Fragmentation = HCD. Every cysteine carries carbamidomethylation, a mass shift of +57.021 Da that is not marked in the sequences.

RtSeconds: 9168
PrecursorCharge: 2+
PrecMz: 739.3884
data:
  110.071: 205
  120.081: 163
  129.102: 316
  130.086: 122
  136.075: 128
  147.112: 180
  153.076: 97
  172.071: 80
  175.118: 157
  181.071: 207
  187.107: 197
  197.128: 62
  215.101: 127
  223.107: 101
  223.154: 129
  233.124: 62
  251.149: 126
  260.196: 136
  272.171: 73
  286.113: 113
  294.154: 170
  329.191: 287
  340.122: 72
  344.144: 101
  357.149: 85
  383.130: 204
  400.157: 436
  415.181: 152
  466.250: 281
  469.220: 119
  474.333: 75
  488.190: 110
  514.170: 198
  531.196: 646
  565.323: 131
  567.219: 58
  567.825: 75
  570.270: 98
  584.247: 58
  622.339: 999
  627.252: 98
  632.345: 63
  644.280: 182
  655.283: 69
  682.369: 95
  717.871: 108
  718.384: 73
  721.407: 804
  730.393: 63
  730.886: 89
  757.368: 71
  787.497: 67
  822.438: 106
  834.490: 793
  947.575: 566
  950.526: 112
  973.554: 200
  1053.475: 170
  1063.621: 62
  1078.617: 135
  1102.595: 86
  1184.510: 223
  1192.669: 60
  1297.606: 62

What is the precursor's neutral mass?
The calculation (m/z − 1.00728) × 2 returns 1476.762 Da.

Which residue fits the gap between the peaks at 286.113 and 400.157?
A residue mass of 114.043, that of asparagine (N), matches the observed gap of 114.044.

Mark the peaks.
{"y6": 622.339, "y7": 721.407, "y8": 834.490, "b5": 531.196, "y9": 947.575, "b4": 400.157, "y3": 329.191, "y4": 466.250, "immonium H": 110.071, "b4-NH3": 383.130, "b5-NH3": 514.170, "b6": 644.280, "internal GVH": 294.154, "y1": 175.118, "y10": 1078.617, "y5": 565.323, "b3": 286.113, "b6-NH3": 627.252, "y13++": 682.369, "b2": 172.071, "y2": 272.171, "b7": 757.368}

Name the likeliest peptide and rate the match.
  [+43.0058]-AGNNMLLVGVHGPR [firm]

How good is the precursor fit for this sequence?
That is an error of +0.2 ppm, since the calculated m/z is 739.3883.